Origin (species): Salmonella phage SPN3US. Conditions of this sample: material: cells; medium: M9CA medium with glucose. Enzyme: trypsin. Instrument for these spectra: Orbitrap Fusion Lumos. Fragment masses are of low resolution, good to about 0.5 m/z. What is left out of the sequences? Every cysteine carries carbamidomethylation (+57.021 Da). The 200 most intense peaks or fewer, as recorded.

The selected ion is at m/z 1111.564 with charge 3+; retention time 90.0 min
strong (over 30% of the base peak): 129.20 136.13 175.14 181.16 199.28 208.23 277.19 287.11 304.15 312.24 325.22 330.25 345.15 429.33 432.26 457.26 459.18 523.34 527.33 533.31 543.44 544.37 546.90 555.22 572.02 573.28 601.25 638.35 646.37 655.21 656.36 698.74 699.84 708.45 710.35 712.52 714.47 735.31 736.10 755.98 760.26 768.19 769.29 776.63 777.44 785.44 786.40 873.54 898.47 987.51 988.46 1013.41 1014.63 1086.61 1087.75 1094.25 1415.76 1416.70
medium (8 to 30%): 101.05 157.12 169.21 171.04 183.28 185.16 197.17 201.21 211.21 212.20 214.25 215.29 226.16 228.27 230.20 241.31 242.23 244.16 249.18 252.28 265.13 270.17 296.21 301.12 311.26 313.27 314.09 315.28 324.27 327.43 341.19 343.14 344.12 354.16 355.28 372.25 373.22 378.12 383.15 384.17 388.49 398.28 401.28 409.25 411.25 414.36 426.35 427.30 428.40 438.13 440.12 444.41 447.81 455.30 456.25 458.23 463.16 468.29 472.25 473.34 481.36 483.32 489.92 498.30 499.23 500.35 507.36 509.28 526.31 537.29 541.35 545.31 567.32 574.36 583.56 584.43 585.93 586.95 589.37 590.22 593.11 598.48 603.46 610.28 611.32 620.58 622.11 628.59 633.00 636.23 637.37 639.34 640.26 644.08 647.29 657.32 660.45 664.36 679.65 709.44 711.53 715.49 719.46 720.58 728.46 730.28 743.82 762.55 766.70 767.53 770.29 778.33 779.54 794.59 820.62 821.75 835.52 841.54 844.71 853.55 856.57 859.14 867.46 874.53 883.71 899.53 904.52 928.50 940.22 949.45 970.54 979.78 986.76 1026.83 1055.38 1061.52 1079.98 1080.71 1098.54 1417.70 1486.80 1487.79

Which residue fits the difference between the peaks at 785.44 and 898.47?
Taking the difference yields 113.03, in agreement with leucine or isoleucine (L/I), residue mass 113.08.

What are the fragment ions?
136.13 is imm. Y, 987.51 is y8+, 1415.76 is y12+, 175.14 is y1+, 1086.61 is y9+, 988.46 is y8+ isotope, 785.44 is b7+, 714.47 is b6+, 898.47 is b8+, 760.26 is y6+, 646.37 is y5+, 1087.75 is y9+ isotope, 533.31 is y4+, 873.54 is y7+, 601.25 is b5+, 304.15 is y2+, 432.26 is y3+, 226.16 is b2-NH3+, 899.53 is b8+ isotope, 456.25 is b4-NH3+, 715.49 is b6+ isotope, 157.12 is y1-H2O+, 867.46 is b16++, 647.29 is y5+ isotope, 970.54 is y8-NH3+, 874.53 is y7+ isotope, 1486.80 is y13+, 301.12 is b5++, 372.25 is b3+, 354.16 is b3-H2O+

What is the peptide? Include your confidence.
KNETQLALDGGDNLTYIAPTMVNLNLTQER 99%

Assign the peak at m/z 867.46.
The ion at m/z 867.46 is b16++, corresponding to the first 16 residues (KNETQLALDGGDNLTY), charge 2+.

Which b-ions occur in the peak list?
b3, b5, b6, b7, b8 and b16.